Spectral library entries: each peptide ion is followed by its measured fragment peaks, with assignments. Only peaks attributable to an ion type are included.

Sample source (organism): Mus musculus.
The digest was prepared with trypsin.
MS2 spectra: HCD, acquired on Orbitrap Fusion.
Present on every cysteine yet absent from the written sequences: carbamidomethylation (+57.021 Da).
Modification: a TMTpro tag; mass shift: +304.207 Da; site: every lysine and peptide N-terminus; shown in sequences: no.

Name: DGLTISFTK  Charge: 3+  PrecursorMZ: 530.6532
	120.0810 = 79 [F immonium]
	207.1130 = 25 [int. SF-CO]
	221.1283 = 5 [int. FT-CO]
	235.1082 = 7 [int. SF]
	249.1239 = 4 [int. FT]
	305.2152 = 14 [intact tag]
	341.2181 = 8 [y3-H2O^2+]
	384.7339 = 12 [y4-H2O^2+]
	420.2435 = 22 [b1]
	451.3216 = 84 [y1]
	477.2647 = 39 [b2]
	552.3698 = 71 [y2]
	562.3541 = 27 [a3]
	590.3490 = 72 [b3]
	663.4017 = 10 [a4]
	673.3862 = 63 [b4-H2O]
	681.4317 = 5 [y3-H2O]
	691.3968 = 100 [b4]
	699.4374 = 19 [y3]
	768.4579 = 10 [y4-H2O]
	786.4701 = 39 [y4]
	804.4823 = 7 [b5]
	873.5038 = 33 [b6-H2O]
	891.5115 = 9 [b6]
ID confidence: 99%